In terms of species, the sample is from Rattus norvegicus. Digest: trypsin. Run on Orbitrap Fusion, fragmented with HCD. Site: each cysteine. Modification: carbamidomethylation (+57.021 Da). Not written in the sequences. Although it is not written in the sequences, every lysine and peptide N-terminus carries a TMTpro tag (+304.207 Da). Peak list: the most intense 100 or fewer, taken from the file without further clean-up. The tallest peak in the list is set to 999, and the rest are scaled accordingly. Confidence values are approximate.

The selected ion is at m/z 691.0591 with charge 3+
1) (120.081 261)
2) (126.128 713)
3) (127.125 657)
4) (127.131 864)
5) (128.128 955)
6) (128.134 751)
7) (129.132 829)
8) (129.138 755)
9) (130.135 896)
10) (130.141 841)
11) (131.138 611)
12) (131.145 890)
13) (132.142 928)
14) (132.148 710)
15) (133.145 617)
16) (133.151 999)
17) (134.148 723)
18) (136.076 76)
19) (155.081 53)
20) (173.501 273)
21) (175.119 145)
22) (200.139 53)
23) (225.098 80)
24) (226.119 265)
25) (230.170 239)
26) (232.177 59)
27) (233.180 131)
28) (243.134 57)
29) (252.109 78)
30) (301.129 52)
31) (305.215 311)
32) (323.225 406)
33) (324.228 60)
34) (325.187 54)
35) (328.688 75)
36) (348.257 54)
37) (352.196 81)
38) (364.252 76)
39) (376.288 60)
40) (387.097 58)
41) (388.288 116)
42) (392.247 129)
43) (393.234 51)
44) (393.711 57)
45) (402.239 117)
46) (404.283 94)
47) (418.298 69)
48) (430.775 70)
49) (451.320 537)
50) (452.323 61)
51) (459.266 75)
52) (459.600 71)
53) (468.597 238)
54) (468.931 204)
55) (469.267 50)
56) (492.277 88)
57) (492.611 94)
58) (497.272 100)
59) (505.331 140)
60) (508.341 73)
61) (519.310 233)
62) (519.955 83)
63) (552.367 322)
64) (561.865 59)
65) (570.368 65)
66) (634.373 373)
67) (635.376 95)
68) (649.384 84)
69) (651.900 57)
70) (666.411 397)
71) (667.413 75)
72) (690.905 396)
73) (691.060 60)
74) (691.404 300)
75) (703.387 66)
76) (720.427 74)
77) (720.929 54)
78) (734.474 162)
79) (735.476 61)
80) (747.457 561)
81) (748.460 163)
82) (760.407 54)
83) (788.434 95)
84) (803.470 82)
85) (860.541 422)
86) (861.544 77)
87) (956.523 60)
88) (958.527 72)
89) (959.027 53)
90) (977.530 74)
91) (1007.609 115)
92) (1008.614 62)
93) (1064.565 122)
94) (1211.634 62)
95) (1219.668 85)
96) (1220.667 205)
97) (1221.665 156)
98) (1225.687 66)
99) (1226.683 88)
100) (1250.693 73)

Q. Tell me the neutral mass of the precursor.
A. 2070.155 Da, which is the difference m/z − 1.00728 multiplied by 3.

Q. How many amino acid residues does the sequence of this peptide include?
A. Residues: 13.

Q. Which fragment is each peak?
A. y1 451.32; y2 552.37; y3 666.41; y4 803.47; y4^2+ 402.24; y6 977.53; y7 1064.57; y8 1211.63; b1 392.25; b2 505.33; b3 634.37; b4 747.46; b5 860.54; b6 1007.61; b10^2+ 703.39; b11^2+ 760.41; y3-NH3 649.38; y4-H2O^2+ 393.23; b9-H2O 1250.69; a1 364.25; parent^3+ 691.06; int. SH 225.10; int. LE 243.13; int. HN 252.11; Imm-F 120.08; intact tag 305.22; reporter ion 126.13; reporter ion 127.13; reporter ion 127.13; reporter ion 128.13; reporter ion 128.13; reporter ion 129.13; reporter ion 129.14; reporter ion 130.14; reporter ion 130.14; reporter ion 131.14; reporter ion 131.15; reporter ion 132.14; reporter ion 132.15; reporter ion 133.15; reporter ion 133.15; reporter ion 134.15; y1 M+1 452.32; b3 M+1 635.38; y3 M+1 667.41; b4 M+1 748.46; b5 M+1 861.54; b6 M+1 1008.61

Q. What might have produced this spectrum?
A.
1. SLELLFSSSHNTK (confidence 99%)